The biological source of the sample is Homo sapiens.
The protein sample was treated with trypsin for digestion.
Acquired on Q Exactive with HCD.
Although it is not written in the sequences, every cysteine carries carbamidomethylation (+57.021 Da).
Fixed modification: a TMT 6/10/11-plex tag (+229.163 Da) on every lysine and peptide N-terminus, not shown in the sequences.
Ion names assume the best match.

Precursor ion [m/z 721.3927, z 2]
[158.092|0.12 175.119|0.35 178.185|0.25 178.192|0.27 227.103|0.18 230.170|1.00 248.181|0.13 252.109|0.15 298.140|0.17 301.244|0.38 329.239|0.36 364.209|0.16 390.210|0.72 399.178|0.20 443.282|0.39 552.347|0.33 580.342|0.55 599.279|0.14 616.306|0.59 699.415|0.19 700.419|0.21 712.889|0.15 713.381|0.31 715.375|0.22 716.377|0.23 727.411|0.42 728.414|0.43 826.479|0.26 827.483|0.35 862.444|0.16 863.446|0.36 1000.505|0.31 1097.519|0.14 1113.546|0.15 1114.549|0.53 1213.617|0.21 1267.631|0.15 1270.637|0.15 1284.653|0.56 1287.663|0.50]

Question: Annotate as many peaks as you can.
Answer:
y1: 175.119
y4: 390.210
y6: 616.306
y7: 715.375
y8: 862.444
y10: 1113.546
b1: 329.239
b2: 443.282
b3: 580.342
b4: 727.411
b5: 826.479
y1-NH3: 158.092
y6-NH3: 599.279
a1: 301.244
a3: 552.347
a4: 699.415
internal-PE: 227.103
internal-NH: 252.109
internal-PEA: 298.140
internal-NHF: 399.178
intact tag: 230.170

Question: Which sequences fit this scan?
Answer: VNHFVPEAGSR
Match confidence: very high